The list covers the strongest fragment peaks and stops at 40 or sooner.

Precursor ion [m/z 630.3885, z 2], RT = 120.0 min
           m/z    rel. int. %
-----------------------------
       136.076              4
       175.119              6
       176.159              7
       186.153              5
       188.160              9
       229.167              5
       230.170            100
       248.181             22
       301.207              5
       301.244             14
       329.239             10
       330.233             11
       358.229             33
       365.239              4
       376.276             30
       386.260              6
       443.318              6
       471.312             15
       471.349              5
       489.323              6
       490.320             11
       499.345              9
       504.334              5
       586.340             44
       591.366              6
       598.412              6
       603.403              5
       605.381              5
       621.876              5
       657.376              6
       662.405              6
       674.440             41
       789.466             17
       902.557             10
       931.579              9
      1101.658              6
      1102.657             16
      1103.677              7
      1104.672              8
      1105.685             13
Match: (+229.16)-QLN(+0.98)ALNK(+229.16) (confidence 99%)
Theoretical neutral mass: 1258.7651 Da
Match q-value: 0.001
Fragment ions: y1 +K(+229.16) (376.28) | y2 +N (490.32) | y3 +L (603.40) | y4 +A (674.44) | y5 +N(+0.98) (789.47) | y6 +L (902.56) | b1 +(+229.16)-Q (358.23) | b2 +L (471.31) | b3 +N(+0.98) (586.34) | b4 +A (657.38) | a1 (330.23) | a2 (443.32) | parent-NH3^2 (621.88) | whole tag (230.17)

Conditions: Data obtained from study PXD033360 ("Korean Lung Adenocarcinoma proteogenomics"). Derived from Homo sapiens. Digestion enzyme: trypsin. The measurements used Q Exactive as the mass spectrometer and HCD for fragmentation.